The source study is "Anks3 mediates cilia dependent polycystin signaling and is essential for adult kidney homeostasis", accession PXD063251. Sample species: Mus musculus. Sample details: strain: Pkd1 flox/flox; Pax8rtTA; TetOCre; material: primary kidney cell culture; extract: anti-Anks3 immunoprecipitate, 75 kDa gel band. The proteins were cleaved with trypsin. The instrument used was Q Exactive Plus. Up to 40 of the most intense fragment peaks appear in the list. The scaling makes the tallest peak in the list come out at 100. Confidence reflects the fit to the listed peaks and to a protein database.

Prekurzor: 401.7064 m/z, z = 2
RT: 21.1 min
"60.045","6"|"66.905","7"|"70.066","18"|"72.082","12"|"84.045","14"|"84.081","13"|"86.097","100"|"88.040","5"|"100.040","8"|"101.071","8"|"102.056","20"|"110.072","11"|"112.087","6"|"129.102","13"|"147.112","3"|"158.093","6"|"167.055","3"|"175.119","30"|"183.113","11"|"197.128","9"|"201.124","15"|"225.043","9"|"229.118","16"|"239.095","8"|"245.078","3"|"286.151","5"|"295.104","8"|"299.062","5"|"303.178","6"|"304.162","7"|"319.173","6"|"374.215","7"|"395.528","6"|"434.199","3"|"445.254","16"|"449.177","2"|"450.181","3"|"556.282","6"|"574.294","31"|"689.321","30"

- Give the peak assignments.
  [(175.119, "y1"), (303.178, "y2"), (374.215, "y3"), (445.254, "y4"), (574.294, "y5"), (689.321, "y6"), (229.118, "b2"), (158.093, "y1-17"), (286.151, "y2-17"), (556.282, "y5-18"), (201.124, "a2"), (245.078, "int. DE"), (84.045, "immonium E-18"), (86.097, "immonium L/I"), (88.040, "immonium D"), (101.071, "immonium Q"), (102.056, "immonium E"), (112.087, "immonium R-17")]

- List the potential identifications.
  {"LDEAAQR": "confident"}

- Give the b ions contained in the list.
  b2.

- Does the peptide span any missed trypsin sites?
  No site was missed.

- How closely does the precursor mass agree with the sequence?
  The calculated m/z equals 401.7063; accordingly, the error equals +0.2 ppm.

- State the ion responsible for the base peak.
  For m/z 86.097, the assignment is immonium L/I: the immonium ion of leucine or isoleucine.